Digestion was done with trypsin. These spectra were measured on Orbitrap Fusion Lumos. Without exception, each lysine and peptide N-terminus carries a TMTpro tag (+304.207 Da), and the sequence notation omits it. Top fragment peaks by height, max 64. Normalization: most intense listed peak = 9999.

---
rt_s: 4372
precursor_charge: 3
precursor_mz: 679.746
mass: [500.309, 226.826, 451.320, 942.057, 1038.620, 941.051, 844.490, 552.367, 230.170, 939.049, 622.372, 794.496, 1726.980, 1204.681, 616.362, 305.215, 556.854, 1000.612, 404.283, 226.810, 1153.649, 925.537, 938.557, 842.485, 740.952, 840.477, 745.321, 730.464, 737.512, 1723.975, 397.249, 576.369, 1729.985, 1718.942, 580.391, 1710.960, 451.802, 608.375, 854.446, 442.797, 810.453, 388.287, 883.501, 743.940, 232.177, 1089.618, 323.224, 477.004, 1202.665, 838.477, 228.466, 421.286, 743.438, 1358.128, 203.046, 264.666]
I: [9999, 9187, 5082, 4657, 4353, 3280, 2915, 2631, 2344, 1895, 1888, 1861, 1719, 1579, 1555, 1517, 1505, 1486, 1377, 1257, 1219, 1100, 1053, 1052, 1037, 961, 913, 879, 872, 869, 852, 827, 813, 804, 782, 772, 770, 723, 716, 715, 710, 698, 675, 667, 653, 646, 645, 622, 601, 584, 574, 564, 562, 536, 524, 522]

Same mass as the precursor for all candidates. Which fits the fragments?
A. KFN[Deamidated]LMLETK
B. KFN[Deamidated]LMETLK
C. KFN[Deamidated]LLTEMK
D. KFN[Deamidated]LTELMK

Candidate A. Matches among the b and y ions: 12 for A, 10 for B, 8 for C and 8 for D.

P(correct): 99%
Peak annotations: whole tag at 305.215; b2^2 at 442.797; y1 at 451.320; b3^2 at 500.309; y2 at 552.367; b4^2 at 556.854; b5^2 at 622.372; b1 at 737.512; b7^2 at 743.438; b7^2 13C at 743.940; y4 at 794.496; y5 at 925.537; y6 at 1038.620; y7 at 1153.649